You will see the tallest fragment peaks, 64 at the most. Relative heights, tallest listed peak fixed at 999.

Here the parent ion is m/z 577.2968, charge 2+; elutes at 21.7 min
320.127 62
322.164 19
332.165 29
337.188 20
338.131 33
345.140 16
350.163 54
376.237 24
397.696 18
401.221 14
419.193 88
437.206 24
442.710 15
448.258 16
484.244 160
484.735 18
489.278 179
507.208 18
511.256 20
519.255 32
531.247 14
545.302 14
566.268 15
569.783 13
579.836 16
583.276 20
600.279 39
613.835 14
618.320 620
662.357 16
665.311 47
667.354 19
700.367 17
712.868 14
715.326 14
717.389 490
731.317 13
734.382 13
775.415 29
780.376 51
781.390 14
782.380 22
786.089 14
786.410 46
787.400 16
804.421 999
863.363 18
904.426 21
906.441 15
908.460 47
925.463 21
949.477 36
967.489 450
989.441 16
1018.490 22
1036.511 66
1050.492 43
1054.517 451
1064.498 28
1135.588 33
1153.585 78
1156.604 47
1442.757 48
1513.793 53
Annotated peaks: 804.42 (y7), 618.32 (y5), 717.39 (y6), 1054.52 (y9), 967.49 (y8), 489.28 (y4), 484.24 (y8(2+)), 419.19 (b4-H2O), 1153.59 (precursor), 1036.51 (y9-H2O), 665.31 (b6), 786.41 (y7-H2O), 949.48 (y8-H2O), 437.21 (b4), 700.37 (y6-NH3), 787.40 (y7-NH3), 345.14 (int(ENT))
Interpretation: VSYSVENTVR
Confidence: 99%
Mods: none
Molecular formula: C49H80N14O18
Calculated mass: 1152.5775 Da
Error: +1.3 ppm
Explained intensity: 76%
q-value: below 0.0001
Protein: TonB-linked outer membrane protein, SusC/RagA family (SAMN05444388_11091, A0A1M5SQC9)
Taxon: Flavobacterium johnsoniae
Precursor neutral mass: 1152.579 Da

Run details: Species sampled: Flavobacterium johnsoniae. Digestion: trypsin. The mass spectrometer was timsTOF Pro.